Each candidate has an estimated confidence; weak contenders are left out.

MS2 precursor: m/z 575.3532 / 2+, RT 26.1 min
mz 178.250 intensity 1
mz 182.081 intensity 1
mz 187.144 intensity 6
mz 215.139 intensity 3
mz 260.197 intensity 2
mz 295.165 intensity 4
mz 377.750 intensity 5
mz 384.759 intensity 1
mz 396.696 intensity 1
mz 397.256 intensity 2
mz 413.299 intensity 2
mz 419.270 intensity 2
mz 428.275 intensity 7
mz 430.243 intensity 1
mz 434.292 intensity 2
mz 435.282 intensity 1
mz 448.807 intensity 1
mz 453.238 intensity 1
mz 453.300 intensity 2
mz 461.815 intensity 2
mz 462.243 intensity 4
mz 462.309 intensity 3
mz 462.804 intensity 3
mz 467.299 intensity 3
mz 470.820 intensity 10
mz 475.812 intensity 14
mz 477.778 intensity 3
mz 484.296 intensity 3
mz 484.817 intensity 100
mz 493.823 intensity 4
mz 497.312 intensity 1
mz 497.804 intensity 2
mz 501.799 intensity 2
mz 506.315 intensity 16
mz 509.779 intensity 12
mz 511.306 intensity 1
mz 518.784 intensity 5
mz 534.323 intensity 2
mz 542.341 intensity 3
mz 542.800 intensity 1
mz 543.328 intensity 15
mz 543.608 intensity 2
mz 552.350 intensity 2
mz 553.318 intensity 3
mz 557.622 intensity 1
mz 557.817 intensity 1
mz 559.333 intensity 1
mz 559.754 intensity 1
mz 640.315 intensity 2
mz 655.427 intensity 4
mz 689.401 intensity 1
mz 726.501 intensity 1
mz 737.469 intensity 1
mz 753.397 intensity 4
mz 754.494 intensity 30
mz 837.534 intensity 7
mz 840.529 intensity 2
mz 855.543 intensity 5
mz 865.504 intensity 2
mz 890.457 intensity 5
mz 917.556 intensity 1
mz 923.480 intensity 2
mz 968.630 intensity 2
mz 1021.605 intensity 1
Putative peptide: KRKELVTLY
Confidence: 99%
PTMs: none; Calculated mass: 1148.6917 Da; Error: +0.1 ppm; Intensity explained: 60%; Cleavages seen: 8 of 8
Marked peaks: 182.08 -> y1+ | 295.17 -> y2+ | 865.50 -> y7+ | 1021.61 -> y8+ | 511.31 -> y8++ | 413.30 -> b3+ | 542.34 -> b4+ | 655.43 -> b5+ | 754.49 -> b6+ | 377.75 -> b6++ | 855.54 -> b7+ | 428.28 -> b7++ | 968.63 -> b8+ | 484.82 -> b8++ | 737.47 -> b6-NH3+ | 837.53 -> b7-H2O+ | 419.27 -> b7-H2O++ | 475.81 -> b8-H2O++ | 726.50 -> a6+ | 187.14 -> internal-TL-CO | 215.14 -> internal-TL

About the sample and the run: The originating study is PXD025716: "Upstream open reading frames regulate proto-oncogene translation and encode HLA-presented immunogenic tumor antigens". Biological source: Homo sapiens. Conditions of this sample: material: CD34-enriched hematopoietic progenitor cells from mobilized blood; clinical group: benign (no hematological malignancy); extract: HLA class I peptides (W6/32 immunoaffinity); method: nano-LC-MS/MS, Orbitrap Fusion Lumos, CID, positive. No protease step here; the peptides were measured undigested. Fragmentation technique: CID.